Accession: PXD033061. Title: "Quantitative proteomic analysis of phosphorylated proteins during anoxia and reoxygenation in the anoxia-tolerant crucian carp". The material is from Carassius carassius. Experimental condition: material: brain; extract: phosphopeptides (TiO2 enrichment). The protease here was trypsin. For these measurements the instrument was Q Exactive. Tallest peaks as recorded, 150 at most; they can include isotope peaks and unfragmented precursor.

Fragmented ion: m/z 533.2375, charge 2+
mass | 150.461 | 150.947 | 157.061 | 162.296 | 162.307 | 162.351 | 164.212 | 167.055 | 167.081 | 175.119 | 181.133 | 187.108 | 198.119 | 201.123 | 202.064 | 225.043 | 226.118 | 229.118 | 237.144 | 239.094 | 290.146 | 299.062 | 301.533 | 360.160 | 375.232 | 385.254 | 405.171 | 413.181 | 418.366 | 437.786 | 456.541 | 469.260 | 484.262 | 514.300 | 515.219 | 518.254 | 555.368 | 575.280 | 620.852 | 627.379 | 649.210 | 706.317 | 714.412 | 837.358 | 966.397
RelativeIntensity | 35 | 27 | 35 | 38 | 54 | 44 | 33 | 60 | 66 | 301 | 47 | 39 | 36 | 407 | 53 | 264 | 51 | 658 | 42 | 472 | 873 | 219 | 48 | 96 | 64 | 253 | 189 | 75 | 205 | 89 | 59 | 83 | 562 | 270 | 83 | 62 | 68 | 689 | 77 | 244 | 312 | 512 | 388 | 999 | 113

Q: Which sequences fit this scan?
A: VEMMGLN(+0.98)DR (99%)

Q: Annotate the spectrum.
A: 175.12 (y1+) | 201.12 (a2+) | 229.12 (b2+) | 290.15 (y2+) | 360.16 (b3+) | 405.17 (y3+) | 518.25 (y4+) | 575.28 (y5+) | 706.32 (y6+) | 837.36 (y7+) | 966.40 (y8+)

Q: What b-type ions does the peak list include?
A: b2 and b3.

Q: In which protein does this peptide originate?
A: Glial fibrillary acidic protein (LOC113046040, A0A6P6JTW5, Carassius auratus), residues 83 to 91 (shared; other genes: 1).

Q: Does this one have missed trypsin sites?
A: There are none.